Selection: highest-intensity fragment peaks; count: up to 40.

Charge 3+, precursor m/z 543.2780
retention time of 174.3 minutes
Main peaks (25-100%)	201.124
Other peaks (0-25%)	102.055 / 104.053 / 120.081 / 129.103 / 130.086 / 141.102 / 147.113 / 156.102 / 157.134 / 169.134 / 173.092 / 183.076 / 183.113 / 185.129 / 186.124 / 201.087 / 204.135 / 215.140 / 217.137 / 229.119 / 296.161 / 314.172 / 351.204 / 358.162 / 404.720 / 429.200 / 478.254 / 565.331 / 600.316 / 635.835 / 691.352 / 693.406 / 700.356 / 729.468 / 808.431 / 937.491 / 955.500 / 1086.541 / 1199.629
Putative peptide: DLEALMFDRSFVGK - 99%
Chemical formula: C73H114N18O22S | Precursor error: +2.8 ppm | Protein: Phosphoglucomutase-1 (PGM1, P36871) | Protein positions: 444-457 | Taxon: Homo sapiens | Order not shown by the fragments: D1-L2, R9-V12
Peaks accounted for: immonium E = 102.055, immonium M = 104.053, immonium F = 120.081, y1-H2O = 129.103, y1-NH3 = 130.086, y1 = 147.113, int. AL-CO = 157.134, int. EA-CO = 173.092, int. EA-H2O = 183.076, int. AL = 185.129, y2-H2O = 186.124, int. EA = 201.087, a2 = 201.124, y2 = 204.135, b2 = 229.119, int. LEA-H2O = 296.161, int. LEA = 314.172, b3 = 358.162, y7^2 = 404.720, b4 = 429.200, y8^2 = 478.254, y10^2 = 600.316, y11^2 = 635.835, y12-H2O^2 = 691.352, y6 = 693.406, y12^2 = 700.356, y7 = 808.431, y8-H2O = 937.491, y8 = 955.500, y9 = 1086.541, y10 = 1199.629

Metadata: Sample source (organism): Homo sapiens. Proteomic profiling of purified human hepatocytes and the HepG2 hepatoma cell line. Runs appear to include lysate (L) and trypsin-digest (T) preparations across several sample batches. Conditions of this sample: method: Q Exactive, LC-MS/MS. The proteins had been digested by trypsin. Method used for fragmentation: HCD.